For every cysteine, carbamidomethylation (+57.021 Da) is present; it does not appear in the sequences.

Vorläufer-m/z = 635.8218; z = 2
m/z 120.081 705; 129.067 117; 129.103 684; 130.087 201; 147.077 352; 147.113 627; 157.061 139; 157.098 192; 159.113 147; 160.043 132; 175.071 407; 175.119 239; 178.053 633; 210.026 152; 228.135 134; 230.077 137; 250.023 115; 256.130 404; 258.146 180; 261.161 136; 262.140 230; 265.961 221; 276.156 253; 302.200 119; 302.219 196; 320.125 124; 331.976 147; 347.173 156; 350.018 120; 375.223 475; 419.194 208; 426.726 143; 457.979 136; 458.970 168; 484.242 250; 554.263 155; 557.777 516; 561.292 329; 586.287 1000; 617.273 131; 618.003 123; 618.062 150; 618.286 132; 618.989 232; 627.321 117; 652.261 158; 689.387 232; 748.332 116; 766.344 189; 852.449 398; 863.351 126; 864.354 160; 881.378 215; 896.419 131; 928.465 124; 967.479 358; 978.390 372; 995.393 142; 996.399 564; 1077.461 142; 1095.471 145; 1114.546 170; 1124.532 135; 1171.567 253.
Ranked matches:
- VGFDYKGEVEK (firm)
Mods: none; Monoisotopic mass: 1269.6241 Da; Precursor error: +3.9 ppm; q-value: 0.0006; Source protein: Hematopoietic lineage cell-specific protein (HCLS1, P14317); Residues: 136-146; Cleavage: one end was not made by the enzyme; Order not fixed by the main ion series: G7-E8
Fragment assignments: [(120.081, "imm. F"), (129.103, "a2"), (130.087, "y1-NH3"), (147.113, "y1"), (157.098, "b2"), (258.146, "y2-H2O"), (276.156, "y2"), (320.125, "internal GFD"), (375.223, "y3"), (419.194, "b4"), (426.726, "y7 2+"), (484.242, "y8 2+"), (554.263, "internal FDYK"), (557.777, "y9 2+"), (561.292, "y5"), (586.287, "y10 2+"), (689.387, "y6"), (852.449, "y7"), (896.419, "b8"), (967.479, "y8"), (1114.546, "y9"), (1124.532, "b10"), (1171.567, "y10")]

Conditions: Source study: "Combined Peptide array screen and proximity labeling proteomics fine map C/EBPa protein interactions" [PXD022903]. Sample from Homo sapiens. Experimental condition: strain: NB4; material: cells; genotype: BirA* ligase only (control); extract: neutravidin pulldown of biotinylated proteins; method: BioID, label-free DDA, Q Exactive HF-X. enzyme=trypsin. Frag. method: HCD.